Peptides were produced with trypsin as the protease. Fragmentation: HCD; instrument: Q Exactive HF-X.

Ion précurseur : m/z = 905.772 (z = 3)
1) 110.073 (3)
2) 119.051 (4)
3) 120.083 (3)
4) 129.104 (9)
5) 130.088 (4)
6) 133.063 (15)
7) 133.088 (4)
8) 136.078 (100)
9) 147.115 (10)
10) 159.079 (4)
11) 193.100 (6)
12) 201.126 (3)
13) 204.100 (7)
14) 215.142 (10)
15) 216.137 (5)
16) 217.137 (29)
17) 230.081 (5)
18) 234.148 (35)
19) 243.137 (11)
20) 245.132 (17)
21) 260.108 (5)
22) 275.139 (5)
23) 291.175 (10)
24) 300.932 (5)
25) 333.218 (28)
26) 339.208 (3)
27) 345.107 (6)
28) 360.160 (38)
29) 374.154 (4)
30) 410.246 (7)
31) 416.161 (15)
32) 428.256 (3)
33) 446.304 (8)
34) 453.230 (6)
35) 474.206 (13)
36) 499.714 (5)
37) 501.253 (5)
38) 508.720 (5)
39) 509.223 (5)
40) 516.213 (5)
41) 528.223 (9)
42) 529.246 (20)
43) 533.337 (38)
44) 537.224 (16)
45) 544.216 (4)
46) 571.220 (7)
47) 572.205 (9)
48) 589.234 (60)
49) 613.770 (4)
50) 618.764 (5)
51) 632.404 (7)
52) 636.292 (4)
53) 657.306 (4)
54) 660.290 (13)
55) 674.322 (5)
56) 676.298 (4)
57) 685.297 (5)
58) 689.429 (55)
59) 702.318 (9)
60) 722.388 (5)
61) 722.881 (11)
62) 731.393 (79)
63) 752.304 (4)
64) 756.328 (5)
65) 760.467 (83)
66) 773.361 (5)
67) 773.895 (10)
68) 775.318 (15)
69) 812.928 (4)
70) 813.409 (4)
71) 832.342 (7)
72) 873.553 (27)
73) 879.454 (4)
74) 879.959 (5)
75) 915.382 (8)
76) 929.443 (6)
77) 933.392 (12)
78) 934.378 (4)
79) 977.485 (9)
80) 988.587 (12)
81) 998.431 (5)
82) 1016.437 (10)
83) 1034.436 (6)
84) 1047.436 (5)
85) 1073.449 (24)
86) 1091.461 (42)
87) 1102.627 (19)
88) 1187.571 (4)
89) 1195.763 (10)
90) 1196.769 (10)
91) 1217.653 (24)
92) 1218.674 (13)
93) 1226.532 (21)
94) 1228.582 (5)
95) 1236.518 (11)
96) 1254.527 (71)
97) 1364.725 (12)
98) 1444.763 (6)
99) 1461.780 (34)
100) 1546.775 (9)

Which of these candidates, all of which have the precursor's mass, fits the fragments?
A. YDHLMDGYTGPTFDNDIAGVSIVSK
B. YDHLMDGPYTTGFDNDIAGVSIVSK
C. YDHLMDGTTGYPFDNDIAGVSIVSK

C. Matching b and y ions: 18 for A, 18 for B and 25 for C.

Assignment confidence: 0.99
Explained peaks: 147.115 is y1; 234.148 is y2; 333.218 is y3; 446.304 is y4; 533.337 is y5; 632.404 is y6; 689.429 is y7; 760.467 is y8; 873.553 is y9; 988.587 is y10; 1102.627 is y11; 1217.653 is y12; 1364.725 is y13; 1461.780 is y14; 731.393 is y14 2+; 812.928 is y15 2+; 416.161 is b3; 529.246 is b4; 660.290 is b5; 775.318 is b6; 832.342 is b7; 933.392 is b8; 1034.436 is b9; 1091.461 is b10; 1254.527 is b11; 676.298 is b12 2+; 129.104 is y1-H2O; 130.088 is y1-NH3; 216.137 is y2-H2O; 215.142 is y4-NH3 2+; 1444.763 is y14-NH3; 722.388 is y14-H2O 2+; 722.881 is y14-NH3 2+; 915.382 is b8-H2O; 1016.437 is b9-H2O; 508.720 is b9-H2O 2+; 1073.449 is b10-H2O; 537.224 is b10-H2O 2+; 1236.518 is b11-H2O; 618.764 is b11-H2O 2+; 501.253 is a4; 1226.532 is a11; 159.079 is int GT; 201.126 is int SI; 217.137 is int PF-CO; 230.081 is int DN; 245.132 is int PF; 345.107 is int DND; 360.160 is int PFD; 474.206 is int PFDN; 589.234 is int PFDND; 702.318 is int PFDNDI; 110.073 is immonium H; 120.083 is immonium F; 136.078 is immonium Y; 509.223 is b9-H2O 2+ iso1